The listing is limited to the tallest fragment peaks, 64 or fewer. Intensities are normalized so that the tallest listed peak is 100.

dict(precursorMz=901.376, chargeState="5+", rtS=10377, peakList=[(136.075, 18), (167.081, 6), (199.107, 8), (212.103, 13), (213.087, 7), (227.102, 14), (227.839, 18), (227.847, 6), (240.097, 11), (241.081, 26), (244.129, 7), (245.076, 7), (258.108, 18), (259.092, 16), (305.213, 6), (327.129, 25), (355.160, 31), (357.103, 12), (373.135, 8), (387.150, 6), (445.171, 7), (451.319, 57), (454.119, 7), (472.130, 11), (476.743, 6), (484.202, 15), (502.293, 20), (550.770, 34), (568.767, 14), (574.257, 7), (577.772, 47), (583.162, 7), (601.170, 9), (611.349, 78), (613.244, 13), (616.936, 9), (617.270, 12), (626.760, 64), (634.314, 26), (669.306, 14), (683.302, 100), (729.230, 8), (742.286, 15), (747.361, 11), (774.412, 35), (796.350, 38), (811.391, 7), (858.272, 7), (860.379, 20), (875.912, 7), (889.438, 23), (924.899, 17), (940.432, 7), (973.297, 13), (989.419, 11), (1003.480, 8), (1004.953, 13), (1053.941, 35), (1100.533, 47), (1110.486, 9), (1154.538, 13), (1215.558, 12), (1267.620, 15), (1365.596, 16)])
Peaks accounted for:
* 136.075 = imm Y
* 199.107 = int(PE-CO)
* 212.103 = int(PN)
* 213.087 = int(DP)
* 227.102 = int(PE)
* 240.097 = int(EQ-H2O)
* 241.081 = int(EE-H2O)
* 245.076 = int(DE)
* 258.108 = int(EQ)
* 259.092 = int(EE)
* 305.213 = intact tag
* 327.129 = int(DPN)
* 355.160 = int(PEQ)
* 373.135 = int(DEQ)
* 387.150 = int(EQE)
* 451.319 = y1
* 476.743 = b7-H3PO4^2
* 484.202 = int(PEQE)
* 502.293 = b3-H3PO4
* 550.770 = y6^2
* 577.772 = b9-H3PO4^2
* 611.349 = y2
* 613.244 = int(PEQEE)
* 626.760 = b9^2
* 634.314 = b10-H3PO4^2
* 683.302 = b10^2
* 742.286 = int(PEQEEE)
* 747.361 = b12-H3PO4^2
* 774.412 = y3
* 796.350 = b12^2
* 811.391 = b13-H3PO4^2
* 860.379 = b13^2
* 875.912 = b14-H3PO4^2
* 889.438 = y4
* 924.899 = b14^2
* 940.432 = b15-H3PO4^2
* 989.419 = b15^2
* 1003.480 = y5
* 1004.953 = b16-H3PO4^2
* 1053.941 = b16^2
* 1100.533 = y6
* 1110.486 = b17^2
* 1154.538 = b9-H3PO4
* 1215.558 = y7
* 1267.620 = b10-H3PO4
* 1365.596 = b10
Call: (tmtpro)-GS(ph)APHSESDLPEQEEEILGS(ph)DDDEQEDPNDYC(cam)K(tmtpro) (0.75) or (tmtpro)-GSAPHS(ph)ESDLPEQEEEILGS(ph)DDDEQEDPNDYC(cam)K(tmtpro) (0.25)
The fragments leave the site open.
From protein: SRSF protein kinase 1 (SRPK1, Q96SB4)

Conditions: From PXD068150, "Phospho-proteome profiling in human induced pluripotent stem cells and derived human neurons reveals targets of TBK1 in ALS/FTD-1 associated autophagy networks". Biological source: Homo sapiens. Sample details: method: TMTpro 18-plex, Orbitrap HCD MS2. Proteolysis: trypsin. These are HCD spectra.